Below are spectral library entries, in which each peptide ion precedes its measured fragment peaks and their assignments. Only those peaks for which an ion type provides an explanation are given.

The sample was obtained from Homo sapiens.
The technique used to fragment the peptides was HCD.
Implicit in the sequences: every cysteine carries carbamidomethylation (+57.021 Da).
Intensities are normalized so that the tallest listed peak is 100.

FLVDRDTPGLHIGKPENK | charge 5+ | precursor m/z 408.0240
110.072 37 imm H
120.081 100 imm F
129.103 22 y1-18
130.086 7 y1-17
143.118 5 int GL-28
147.113 9 y1
155.082 2 int PG
171.113 2 int GL
186.124 3 int GK
223.156 5 int LH-28
227.103 3 int PE
233.165 15 a2
244.129 5 y4^2+
251.150 6 int LH
261.156 8 b2
308.175 6 y5^2+
387.164 3 int DRD
405.226 3 int PGLH
461.759 5 y8^2+
470.225 3 y4-17
486.230 4 int VDRD
487.251 15 y4
517.281 4 b14^3+
518.298 2 y9^2+
546.812 3 y10^2+
559.630 5 y15^3+
592.654 4 b16^3+
595.337 3 y11^2+
614.329 3 b5-17
655.345 3 y6-17
672.367 11 y6
785.449 7 y7
How sure: 99%